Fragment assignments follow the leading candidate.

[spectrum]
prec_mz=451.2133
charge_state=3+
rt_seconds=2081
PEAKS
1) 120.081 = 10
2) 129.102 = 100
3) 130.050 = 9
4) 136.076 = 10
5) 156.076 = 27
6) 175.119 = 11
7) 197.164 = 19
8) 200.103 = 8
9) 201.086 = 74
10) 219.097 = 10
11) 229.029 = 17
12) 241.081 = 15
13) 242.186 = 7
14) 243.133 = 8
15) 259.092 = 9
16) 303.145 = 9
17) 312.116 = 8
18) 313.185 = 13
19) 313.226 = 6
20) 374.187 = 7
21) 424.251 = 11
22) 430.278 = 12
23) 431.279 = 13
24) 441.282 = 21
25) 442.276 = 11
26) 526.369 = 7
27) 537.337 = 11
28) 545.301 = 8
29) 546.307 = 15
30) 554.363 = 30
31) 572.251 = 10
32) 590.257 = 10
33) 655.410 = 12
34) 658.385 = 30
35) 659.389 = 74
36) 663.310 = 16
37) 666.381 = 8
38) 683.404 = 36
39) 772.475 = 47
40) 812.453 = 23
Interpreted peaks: y1 at 156.076 | b6 at 663.310 | Y immonium at 136.076 | y5 at 590.257 | F immonium at 120.081 | y5-18 at 572.251 | y2 at 303.145
Interpretation: KYQEGGVESAFH
Estimated confidence: highly likely, 90%
Lower-ranked matches: none
Modified residues: none; Chemical formula: C60H86N16O20; Monoisotopic mass: 1350.6204 Da; Explained intensity: 12%; Backbone bonds with an ion: 4 of 11; Order taken from the database: K1-G6, E8-A10
Probably mixed in: KLAQLEEA (2+), giving y2 at 219.097 | b2 at 242.186 | b3 at 313.226 | b4 at 441.282 | b5 at 554.363 | b6 at 683.404 | b7 at 812.453

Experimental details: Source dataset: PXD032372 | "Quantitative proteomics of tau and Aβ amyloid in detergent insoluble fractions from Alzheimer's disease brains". Sample organism: Homo sapiens. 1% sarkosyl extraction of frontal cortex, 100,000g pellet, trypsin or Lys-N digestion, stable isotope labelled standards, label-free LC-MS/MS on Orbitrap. Proteins were cut into peptides with Lys-N. Acquisition: HCD on Orbitrap Eclipse.